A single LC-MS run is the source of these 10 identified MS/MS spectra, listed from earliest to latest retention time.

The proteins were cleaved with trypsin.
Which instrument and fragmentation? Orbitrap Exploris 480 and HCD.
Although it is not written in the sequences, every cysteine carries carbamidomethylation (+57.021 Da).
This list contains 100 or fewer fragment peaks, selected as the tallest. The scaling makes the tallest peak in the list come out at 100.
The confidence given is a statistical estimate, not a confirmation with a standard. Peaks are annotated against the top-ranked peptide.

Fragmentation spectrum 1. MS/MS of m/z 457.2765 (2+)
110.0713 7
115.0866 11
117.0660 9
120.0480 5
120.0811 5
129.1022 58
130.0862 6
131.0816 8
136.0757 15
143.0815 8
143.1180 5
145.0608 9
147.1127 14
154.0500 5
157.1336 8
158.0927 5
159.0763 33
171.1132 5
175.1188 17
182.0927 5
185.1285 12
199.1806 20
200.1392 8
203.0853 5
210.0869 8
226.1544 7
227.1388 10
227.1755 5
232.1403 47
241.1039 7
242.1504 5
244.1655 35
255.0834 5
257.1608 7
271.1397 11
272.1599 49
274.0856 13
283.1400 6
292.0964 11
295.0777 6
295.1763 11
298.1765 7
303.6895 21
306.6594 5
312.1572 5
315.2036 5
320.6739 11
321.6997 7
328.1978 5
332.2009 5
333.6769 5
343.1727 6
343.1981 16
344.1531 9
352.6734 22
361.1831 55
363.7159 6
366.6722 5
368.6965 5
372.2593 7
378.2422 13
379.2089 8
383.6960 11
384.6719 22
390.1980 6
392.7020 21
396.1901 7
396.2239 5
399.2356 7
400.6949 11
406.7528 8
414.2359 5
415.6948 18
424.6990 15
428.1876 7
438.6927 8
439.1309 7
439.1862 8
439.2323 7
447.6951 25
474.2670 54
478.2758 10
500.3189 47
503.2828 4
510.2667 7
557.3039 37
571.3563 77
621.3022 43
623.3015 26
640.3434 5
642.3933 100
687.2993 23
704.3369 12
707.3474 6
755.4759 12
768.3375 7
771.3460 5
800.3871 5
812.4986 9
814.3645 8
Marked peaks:
y1: 147.11
y2: 244.17
y3: 372.26
y5: 500.32
y6: 571.36
y7: 642.39
y7^2: 321.70
y8: 755.48
y8^2: 378.24
y9: 812.50
y9^2: 406.75
b2: 159.08
b3: 272.16
b4: 343.20
b5: 414.24
y1-18: 129.10
y1-17: 130.09
y2-18: 226.15
y2-17: 227.14
y5-17^2: 242.15
b5-18: 396.22
a2: 131.08
a4: 315.20
internal GAK: 257.16
internal AAGA: 271.14
internal AGAK: 328.20
Shortlist:
1. TGLAAGAKPK (prob. 0.99)
Bond coverage: 8 of 9
Probable second peptide in the scan: GSM[+15.9949]M[+15.9949]IEGR/2 at m/z 456.70, with b2 145.06, y1 175.12, y2 232.14, b3 292.10, y3 361.18, b4 439.13, y4 474.27, y5 621.30, y6 768.34

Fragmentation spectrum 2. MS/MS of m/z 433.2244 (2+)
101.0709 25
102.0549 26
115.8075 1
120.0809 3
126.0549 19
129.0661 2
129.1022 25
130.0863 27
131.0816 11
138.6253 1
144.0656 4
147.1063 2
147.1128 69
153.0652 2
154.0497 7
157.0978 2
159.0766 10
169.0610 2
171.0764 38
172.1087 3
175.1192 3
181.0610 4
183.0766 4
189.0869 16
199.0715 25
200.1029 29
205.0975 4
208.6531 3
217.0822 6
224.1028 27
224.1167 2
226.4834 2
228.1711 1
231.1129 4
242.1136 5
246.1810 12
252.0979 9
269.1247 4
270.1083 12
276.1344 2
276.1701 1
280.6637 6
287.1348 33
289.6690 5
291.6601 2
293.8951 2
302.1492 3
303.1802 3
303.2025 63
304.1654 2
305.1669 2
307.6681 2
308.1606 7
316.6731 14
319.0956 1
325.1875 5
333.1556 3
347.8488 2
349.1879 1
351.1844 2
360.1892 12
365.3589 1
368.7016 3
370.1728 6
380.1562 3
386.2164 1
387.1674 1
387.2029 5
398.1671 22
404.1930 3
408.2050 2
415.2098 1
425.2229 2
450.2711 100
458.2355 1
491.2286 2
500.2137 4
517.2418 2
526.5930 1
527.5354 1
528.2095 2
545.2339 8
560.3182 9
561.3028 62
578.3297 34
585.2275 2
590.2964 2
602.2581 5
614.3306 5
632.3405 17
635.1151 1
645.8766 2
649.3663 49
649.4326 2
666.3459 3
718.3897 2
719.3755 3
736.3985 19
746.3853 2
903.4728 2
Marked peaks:
y1: 147.11
y2: 246.18
y3: 303.20
y4: 450.27
y5: 578.33
y5^2: 289.67
y6: 649.37
y6^2: 325.19
y7: 736.40
y7^2: 368.70
b2: 217.08
y1-18: 129.10
y1-17: 130.09
y2-18: 228.17
y5-17: 561.30
y6-17: 632.34
y6-17^2: 316.67
y7-18: 718.39
y7-17: 719.38
y7-17^2: 360.19
b2-18: 199.07
b3-18: 270.11
b4-18: 398.17
b5-18: 545.23
b6-18: 602.26
a1: 102.05
a2: 189.09
internal SA-28: 131.08
internal GV: 157.10
internal SA: 159.08
internal AQ-28: 172.11
internal AQ: 200.10
internal FG: 205.10
internal SAQ-18: 269.12
internal QF: 276.13
internal SAQ: 287.13
internal FGV: 304.17
internal QFG: 333.16
internal AQFG: 404.19
immonium Q: 101.07
immonium F: 120.08
Shortlist:
1. ESAQFGVK (prob. 0.99)
Bond coverage: 7 of 7

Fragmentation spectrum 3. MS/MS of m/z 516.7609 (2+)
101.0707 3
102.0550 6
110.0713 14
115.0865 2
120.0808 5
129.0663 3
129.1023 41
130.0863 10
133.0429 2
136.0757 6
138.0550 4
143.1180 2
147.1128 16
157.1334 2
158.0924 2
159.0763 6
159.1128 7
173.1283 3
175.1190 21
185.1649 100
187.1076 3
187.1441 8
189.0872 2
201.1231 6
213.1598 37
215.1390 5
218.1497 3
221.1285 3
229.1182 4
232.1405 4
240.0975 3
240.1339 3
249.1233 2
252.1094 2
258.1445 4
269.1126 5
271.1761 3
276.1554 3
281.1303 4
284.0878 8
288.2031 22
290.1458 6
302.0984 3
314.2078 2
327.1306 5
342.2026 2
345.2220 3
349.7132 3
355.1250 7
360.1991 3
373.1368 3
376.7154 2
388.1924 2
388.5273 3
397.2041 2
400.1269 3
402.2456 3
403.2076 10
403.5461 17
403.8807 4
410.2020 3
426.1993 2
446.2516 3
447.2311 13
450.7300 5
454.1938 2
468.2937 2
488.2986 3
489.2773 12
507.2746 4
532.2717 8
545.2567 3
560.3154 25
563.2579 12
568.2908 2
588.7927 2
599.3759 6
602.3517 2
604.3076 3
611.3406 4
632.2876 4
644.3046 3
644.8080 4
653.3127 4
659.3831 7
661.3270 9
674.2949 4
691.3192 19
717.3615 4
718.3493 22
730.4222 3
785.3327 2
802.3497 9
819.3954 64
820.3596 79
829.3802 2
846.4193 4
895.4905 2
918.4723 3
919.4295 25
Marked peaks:
y1: 175.12
y2: 290.15
y4: 563.26
y5: 691.32
y6: 820.36
y7: 919.43
b2: 213.16
b3: 342.20
y1-17: 158.09
y5-17: 674.29
y6-18: 802.35
a2: 185.16
a3: 314.21
immonium Q: 101.07
immonium E: 102.06
immonium C(cam): 133.04
Shortlist:
1. IVEQCLDR (prob. 0.99)
Bond coverage: 6 of 7

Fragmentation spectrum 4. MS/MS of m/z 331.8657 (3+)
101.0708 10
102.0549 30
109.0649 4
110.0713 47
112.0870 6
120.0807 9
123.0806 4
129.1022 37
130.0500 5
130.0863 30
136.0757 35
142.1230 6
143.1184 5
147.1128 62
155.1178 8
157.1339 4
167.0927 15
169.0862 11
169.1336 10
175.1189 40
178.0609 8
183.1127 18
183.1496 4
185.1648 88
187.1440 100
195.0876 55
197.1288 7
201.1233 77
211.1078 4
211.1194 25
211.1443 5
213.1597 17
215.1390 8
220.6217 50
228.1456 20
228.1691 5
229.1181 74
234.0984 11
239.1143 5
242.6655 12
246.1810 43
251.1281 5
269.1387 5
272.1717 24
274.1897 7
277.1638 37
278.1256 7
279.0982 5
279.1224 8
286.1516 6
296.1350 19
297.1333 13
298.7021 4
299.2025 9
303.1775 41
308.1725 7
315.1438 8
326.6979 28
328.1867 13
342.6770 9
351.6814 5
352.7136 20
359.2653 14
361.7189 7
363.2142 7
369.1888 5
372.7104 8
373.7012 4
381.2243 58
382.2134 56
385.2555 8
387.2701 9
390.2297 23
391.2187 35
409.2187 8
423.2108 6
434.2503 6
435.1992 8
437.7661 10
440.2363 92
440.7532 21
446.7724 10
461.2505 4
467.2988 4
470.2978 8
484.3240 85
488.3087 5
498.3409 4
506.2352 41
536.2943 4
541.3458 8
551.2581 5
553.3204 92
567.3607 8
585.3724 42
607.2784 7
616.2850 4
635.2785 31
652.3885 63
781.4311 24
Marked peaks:
y1: 175.12
y2: 303.18
y3: 440.24
y3^2: 220.62
y4: 553.32
y4^2: 277.16
y5: 652.39
y5^2: 326.70
y6: 781.43
y6^2: 391.22
y7^2: 440.75
b2: 213.16
y2-17: 286.15
y3-17: 423.21
y4-17: 536.29
y6-18^2: 382.21
a2: 185.16
internal VEV: 328.19
immonium Q: 101.07
immonium E: 102.05
immonium H: 110.07
immonium R-17: 112.09
Shortlist:
1. LVEVIHQR (prob. 0.99)
Bond coverage: 7 of 7

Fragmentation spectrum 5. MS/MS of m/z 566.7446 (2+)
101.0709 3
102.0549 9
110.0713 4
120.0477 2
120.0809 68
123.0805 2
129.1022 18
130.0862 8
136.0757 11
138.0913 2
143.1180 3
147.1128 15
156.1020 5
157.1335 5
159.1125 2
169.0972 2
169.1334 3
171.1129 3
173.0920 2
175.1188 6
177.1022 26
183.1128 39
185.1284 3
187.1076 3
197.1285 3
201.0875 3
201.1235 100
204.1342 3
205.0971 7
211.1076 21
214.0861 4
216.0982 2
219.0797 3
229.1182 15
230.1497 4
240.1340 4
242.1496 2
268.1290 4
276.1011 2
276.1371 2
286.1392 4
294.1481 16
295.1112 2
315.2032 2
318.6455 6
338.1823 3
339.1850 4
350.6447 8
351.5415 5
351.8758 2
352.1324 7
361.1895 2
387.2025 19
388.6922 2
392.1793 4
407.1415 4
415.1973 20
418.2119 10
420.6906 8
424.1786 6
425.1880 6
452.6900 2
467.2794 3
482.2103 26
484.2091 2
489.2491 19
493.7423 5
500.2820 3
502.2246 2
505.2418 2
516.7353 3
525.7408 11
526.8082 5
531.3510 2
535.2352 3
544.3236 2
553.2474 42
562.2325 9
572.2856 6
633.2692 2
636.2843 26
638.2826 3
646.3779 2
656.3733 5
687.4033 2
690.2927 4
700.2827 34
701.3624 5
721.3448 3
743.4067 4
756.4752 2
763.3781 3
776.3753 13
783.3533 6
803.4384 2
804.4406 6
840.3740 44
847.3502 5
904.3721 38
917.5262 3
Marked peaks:
y1: 147.11
y2: 294.15
y3: 425.19
y4: 482.21
y5: 553.25
y6: 700.28
y6^2: 350.64
y7: 847.35
y7^2: 424.18
y8: 904.37
y8^2: 452.69
y9^2: 502.22
b2: 229.12
b3: 286.14
y1-18: 129.10
y1-17: 130.09
y2-64: 230.15
y2-18: 276.14
y3-64: 361.19
y4-64: 418.21
y5-64: 489.25
y6-64: 636.28
y6-64^2: 318.65
y7-64: 783.35
y7-64^2: 392.18
y8-64: 840.37
y8-64^2: 420.69
b2-18: 211.11
b3-18: 268.13
b4-18: 415.20
b5-18: 562.23
b6-18: 633.27
b7-18: 690.29
a1: 102.05
a2: 201.12
internal GF-28: 177.10
internal GF: 205.10
internal M[+15.9949]A: 219.08
internal M[+15.9949]AG: 276.10
internal FM[+15.9949]: 295.11
internal GFM[+15.9949]: 352.13
internal M[+15.9949]AGM: 407.14
immonium F: 120.08
Shortlist:
1. EVGFM[+15.9949]AGMM[+15.9949]K (prob. 0.99)
Bond coverage: 9 of 9

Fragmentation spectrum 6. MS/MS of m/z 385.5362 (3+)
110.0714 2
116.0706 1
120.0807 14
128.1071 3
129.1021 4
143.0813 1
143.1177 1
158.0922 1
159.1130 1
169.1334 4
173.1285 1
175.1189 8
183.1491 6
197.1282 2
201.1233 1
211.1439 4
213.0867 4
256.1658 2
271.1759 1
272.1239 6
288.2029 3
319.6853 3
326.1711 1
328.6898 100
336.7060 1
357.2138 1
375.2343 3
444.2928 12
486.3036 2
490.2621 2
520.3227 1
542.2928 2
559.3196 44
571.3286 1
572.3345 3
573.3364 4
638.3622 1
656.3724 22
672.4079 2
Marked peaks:
y1: 175.12
y2: 288.20
y3: 375.23
y4: 490.26
y1-17: 158.09
y2-17: 271.18
immonium F: 120.08
Shortlist:
1. FKQFNDSLR (prob. 0.90)
Bond coverage: 4 of 8

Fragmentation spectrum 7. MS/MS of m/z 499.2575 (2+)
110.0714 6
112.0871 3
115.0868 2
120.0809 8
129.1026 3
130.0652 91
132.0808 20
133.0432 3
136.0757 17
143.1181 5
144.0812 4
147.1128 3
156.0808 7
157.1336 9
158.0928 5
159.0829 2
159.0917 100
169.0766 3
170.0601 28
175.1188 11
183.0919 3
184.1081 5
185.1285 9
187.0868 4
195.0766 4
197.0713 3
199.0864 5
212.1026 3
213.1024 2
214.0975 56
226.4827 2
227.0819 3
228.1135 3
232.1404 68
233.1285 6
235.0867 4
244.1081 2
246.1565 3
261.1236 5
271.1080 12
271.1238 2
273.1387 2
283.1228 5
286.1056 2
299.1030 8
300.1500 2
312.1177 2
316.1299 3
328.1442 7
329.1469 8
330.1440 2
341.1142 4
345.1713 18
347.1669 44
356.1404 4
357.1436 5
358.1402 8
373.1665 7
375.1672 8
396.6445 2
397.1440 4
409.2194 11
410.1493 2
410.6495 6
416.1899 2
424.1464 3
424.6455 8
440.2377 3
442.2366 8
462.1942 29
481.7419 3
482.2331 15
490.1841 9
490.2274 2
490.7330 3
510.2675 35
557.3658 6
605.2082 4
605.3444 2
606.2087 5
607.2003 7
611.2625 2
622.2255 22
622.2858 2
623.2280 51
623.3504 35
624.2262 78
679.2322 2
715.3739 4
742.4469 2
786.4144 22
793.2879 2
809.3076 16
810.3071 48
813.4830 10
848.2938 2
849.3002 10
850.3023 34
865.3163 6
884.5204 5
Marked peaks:
y1: 175.12
y2: 246.16
y3: 409.22
y4: 510.27
y5: 623.35
y6: 786.41
y7^2: 442.24
b2: 212.10
b3: 375.17
y1-17: 158.09
y5-18: 605.34
b2-17: 195.08
b3-17: 358.14
a2: 184.11
immonium R-17: 112.09
immonium Y: 136.08
Shortlist:
1. NPYLTYAR (prob. 0.99)
Bond coverage: 7 of 7

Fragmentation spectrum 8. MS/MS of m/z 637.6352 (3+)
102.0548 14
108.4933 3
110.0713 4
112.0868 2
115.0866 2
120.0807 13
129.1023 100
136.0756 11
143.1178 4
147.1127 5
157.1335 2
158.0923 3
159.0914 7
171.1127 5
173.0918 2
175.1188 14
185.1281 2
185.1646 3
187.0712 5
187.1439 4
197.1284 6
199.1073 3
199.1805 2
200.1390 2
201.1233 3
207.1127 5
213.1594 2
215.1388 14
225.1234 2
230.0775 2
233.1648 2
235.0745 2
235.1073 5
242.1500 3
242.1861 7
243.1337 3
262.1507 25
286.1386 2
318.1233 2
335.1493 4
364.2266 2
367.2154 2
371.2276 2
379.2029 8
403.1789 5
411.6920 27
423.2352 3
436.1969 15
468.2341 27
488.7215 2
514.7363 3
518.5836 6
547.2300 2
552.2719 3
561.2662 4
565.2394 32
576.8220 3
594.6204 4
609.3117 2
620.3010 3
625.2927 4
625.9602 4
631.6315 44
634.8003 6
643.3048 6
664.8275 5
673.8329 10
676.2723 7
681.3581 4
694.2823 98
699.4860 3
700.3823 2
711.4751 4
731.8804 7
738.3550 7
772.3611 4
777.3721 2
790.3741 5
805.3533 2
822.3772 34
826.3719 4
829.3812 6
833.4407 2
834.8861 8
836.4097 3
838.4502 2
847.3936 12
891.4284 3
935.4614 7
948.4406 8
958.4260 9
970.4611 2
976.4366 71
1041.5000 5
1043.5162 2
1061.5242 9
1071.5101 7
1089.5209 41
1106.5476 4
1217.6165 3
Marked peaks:
y1: 175.12
y2: 335.15
y3: 436.20
y4: 565.24
y5: 694.28
y6: 822.38
y6^2: 411.69
y7: 935.46
y7^2: 468.23
y9^2: 561.27
y10^2: 634.80
y12^2: 777.37
y12^3: 518.58
y13^2: 834.89
y14^2: 891.43
y14^3: 594.62
b2: 243.13
b5: 643.30
b6: 790.37
b7: 847.39
b8: 976.44
b8^2: 488.72
b9: 1089.52
b10: 1217.62
b10^2: 609.31
b11^2: 673.83
b12^2: 738.36
y1-17: 158.09
y2-17: 318.12
y4-18: 547.23
y5-18: 676.27
y6-17: 805.35
y6-17^2: 403.18
y13-17^2: 826.37
b2-18: 225.12
b5-18: 625.29
b6-18: 772.36
b7-18: 829.38
b8-18: 958.43
b9-18: 1071.51
b11-18^2: 664.83
a1: 102.05
a2: 215.14
a8: 948.44
a9: 1061.52
precursor-18^3: 631.63
internal GE: 187.07
internal LK: 242.19
internal ELK: 371.23
immonium R-17: 112.09
immonium F: 120.08
Shortlist:
1. ELDREFGELKEETCR (prob. 0.99)
Bond coverage: 13 of 14

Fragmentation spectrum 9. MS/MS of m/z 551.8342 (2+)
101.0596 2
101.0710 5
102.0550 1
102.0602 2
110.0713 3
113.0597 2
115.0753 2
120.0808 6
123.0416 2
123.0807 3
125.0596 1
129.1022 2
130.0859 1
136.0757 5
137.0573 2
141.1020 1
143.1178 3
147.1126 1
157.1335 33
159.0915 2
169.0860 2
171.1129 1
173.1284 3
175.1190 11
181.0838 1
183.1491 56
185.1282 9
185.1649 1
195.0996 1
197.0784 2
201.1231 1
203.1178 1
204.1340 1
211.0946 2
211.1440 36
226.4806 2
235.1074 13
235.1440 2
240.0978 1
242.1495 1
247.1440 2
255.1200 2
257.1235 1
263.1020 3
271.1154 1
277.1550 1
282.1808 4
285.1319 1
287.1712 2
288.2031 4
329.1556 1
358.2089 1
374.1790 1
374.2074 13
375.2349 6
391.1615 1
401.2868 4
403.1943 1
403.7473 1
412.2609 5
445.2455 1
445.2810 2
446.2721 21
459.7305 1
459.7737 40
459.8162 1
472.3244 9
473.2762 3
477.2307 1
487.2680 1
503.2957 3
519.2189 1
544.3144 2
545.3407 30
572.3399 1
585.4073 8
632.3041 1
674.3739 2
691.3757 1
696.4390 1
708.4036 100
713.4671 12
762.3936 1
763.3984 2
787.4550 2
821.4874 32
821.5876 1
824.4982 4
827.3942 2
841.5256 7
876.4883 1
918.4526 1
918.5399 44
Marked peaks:
y1: 175.12
y2: 288.20
y3: 375.23
y4: 446.27
y5: 545.34
y6: 708.40
y7: 821.49
y8: 918.54
y8^2: 459.77
b2: 185.13
b3: 282.18
y3-17: 358.21
y6-17: 691.38
a2: 157.13
internal VA-28: 143.12
internal VA: 171.11
internal SL-28: 173.13
internal LP-28: 183.15
internal SL: 201.12
internal LP: 211.14
internal LY: 277.16
internal PLY: 374.21
internal PLYV: 473.28
internal PLYVA: 544.31
immonium Y: 136.08
Shortlist:
1. ALPLYVASLR (prob. 0.99)
Bond coverage: 8 of 9

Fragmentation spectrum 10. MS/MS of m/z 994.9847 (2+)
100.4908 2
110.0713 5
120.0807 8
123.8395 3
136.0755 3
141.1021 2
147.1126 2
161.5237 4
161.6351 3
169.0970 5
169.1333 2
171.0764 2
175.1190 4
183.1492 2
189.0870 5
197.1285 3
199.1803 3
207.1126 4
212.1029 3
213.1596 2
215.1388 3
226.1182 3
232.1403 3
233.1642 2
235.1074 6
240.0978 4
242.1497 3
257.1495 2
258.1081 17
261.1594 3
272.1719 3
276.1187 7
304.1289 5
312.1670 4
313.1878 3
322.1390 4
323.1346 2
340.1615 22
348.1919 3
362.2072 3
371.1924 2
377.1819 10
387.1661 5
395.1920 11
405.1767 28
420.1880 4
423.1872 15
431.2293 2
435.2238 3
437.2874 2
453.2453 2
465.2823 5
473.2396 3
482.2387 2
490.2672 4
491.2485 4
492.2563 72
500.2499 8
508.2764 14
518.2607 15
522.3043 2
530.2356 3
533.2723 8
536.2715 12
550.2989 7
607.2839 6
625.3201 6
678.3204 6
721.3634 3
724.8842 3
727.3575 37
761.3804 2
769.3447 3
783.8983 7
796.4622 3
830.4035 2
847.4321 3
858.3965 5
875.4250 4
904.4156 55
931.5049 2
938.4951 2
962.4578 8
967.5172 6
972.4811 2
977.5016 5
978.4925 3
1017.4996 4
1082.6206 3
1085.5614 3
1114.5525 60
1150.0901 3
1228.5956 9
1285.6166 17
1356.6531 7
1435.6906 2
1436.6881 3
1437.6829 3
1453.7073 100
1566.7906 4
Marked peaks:
y1: 175.12
y2: 232.14
y4: 492.26
y5: 607.28
y6: 678.32
y8: 904.42
y9: 1017.50
y10: 1114.55
y11: 1228.60
y12: 1285.62
y13: 1356.65
y14: 1453.71
y14^2: 727.36
y15: 1566.79
y15^2: 783.90
b2: 189.09
b3: 276.12
b4: 423.19
b5: 536.27
b8: 761.38
b9: 875.43
b10: 972.48
b11: 1085.56
y9-18^2: 500.25
y14-18: 1435.69
y14-17: 1436.69
b2-18: 171.08
b3-18: 258.11
b4-18: 405.18
b5-18: 518.26
b9-17: 858.40
a4: 395.19
a5: 508.28
a9: 847.43
internal PA-28: 141.10
internal PA: 169.10
internal SF-28: 207.11
internal NP: 212.10
internal PAG: 226.12
internal FL-28: 233.16
internal SF: 235.11
internal FL: 261.16
internal SSF-18: 304.13
internal SSF: 322.14
internal PAGN: 340.16
internal SFL: 348.19
internal SSFL: 435.22
internal PAGNPL: 550.30
immonium F: 120.08
immonium Y: 136.08
y14-17 13C: 1437.68
Shortlist:
1. TSSFLPAGNPLPEADPYGR (prob. 0.99)
Bond coverage: 15 of 18